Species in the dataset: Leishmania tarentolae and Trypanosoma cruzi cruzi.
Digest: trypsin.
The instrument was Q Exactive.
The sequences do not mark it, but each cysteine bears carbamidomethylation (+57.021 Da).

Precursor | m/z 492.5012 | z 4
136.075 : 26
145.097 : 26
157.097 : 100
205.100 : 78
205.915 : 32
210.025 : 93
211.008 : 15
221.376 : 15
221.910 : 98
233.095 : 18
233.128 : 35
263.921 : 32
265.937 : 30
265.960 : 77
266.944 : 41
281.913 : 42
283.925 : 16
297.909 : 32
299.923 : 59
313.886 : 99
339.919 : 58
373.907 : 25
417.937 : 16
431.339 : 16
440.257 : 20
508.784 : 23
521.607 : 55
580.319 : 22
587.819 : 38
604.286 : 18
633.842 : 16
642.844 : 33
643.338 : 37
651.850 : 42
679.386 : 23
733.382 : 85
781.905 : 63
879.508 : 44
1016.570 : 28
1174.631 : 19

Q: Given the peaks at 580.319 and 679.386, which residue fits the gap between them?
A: Gap 99.067: valine (V), residue mass 99.068.

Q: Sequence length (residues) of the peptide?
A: It has 17 residues.

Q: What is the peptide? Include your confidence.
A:
- TMTAPYQSAHSLVNKYR (99%)

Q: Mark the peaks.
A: Y immonium (136.075) | a2 (205.100) | b2 (233.095) | y7^2 (440.257) | y8^2 (508.784) | y13^3 (521.607) | y4 (580.319) | y10^2 (587.819) | y11-H2O^2 (642.844) | y11-NH3^2 (643.338) | y11^2 (651.850) | y5 (679.386) | y12^2 (733.382) | y13^2 (781.905) | y7 (879.508) | y8 (1016.570) | y10 (1174.631)

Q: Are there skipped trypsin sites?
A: 1, located after K15.

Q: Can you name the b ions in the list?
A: b2.

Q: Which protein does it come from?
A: Uncharacterized protein (ECC02_000126, A0A7J6YIU3, Trypanosoma cruzi), residues 47 to 63 (shared; other genes: 3).

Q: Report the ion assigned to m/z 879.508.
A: The peak at m/z 879.508 belongs to y7, i.e. the last 7 residues (SLVNKYR), charge 1+.